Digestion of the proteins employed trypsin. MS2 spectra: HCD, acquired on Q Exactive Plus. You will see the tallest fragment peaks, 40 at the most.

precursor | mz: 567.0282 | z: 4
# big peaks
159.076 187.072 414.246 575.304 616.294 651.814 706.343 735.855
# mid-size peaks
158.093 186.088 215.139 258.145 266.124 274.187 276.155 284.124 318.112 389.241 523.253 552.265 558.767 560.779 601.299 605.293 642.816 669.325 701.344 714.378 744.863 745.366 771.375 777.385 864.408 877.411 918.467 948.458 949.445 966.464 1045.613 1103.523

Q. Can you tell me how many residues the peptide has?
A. 22 residues in total.

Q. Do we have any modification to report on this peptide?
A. None.

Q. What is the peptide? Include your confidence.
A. GEATHSGQVVHQAVSAMGEIEK
Assignment confidence: 0.99

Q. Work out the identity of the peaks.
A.
mz,ion
158.093,internal GQ-CO
159.076,a2
186.088,internal GQ
187.072,b2
258.145,y2-H2O
266.124,internal HQ
276.155,y2
318.112,internal MGE
389.241,y3
552.265,b11^2+
575.304,y5
616.294,b12^2+
651.814,b13^2+
701.344,b14^2+
706.343,y6
735.855,b15-H2O^2+
744.863,b15^2+
745.366,b15^2+ iso1
771.375,b16-H2O^2+
777.385,y7
864.408,y8
948.458,b10-H2O
949.445,b10-NH3
966.464,b10
1103.523,b11